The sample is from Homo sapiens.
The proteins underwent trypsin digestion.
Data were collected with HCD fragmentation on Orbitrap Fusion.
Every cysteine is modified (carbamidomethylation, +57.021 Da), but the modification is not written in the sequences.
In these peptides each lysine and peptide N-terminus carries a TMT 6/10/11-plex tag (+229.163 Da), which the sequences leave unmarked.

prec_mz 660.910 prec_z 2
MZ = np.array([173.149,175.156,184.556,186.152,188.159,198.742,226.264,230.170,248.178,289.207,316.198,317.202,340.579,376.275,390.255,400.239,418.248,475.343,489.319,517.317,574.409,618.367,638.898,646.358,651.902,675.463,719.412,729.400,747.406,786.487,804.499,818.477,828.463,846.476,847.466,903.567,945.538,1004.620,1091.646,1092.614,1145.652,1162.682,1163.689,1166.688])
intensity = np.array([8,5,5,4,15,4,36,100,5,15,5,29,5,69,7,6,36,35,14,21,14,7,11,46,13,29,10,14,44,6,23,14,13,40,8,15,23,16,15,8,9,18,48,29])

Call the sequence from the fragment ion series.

The precursor m/z of 660.910 at charge 2+ translates to a neutral mass of 1319.805 Da.

In the y series, reading runs from the C-terminus and begins at water plus a proton (19.018):
y1 376.275: +357.257 = K(+229.16)
y2 475.343: +99.068 = V
y3 574.409: +99.066 = V
y4 675.463: +101.054 = T
y5 804.499: +129.036 = E
y6 903.567: +99.068 = V
y7 1004.620: +101.053 = T
Interval from the last y ion to the full peptide (MH+): 316.19 = S with the terminal +229.16

The b ladder begins at 1.007 (a proton) and is read from the N-terminus:
b1 317.202: +316.195 = S with the terminal +229.16
b2 418.248: +101.046 = T
b3 517.317: +99.069 = V
b4 646.358: +129.041 = E
b5 747.406: +101.048 = T
b6 846.476: +99.070 = V
b7 945.538: +99.062 = V
Remainder from the last b ion to MH+ minus water: 357.26 = K(+229.16)

STVETVVK, calculated mass 1319.807 Da, is the peptide that was matched.

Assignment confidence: near certain
Ion assignments: 230.170: whole tag, 289.207: a1, 317.202: b1, 376.275: y1, 390.255: a2, 400.239: b2-H2O, 418.248: b2, 475.343: y2, 489.319: a3, 517.317: b3, 574.409: y3, 618.367: a4, 646.358: b4, 651.902: precursor-H2O++, 675.463: y4, 719.412: a5, 729.400: b5-H2O, 747.406: b5, 786.487: y5-H2O, 804.499: y5, 818.477: a6, 828.463: b6-H2O, 846.476: b6, 903.567: y6, 945.538: b7, 1004.620: y7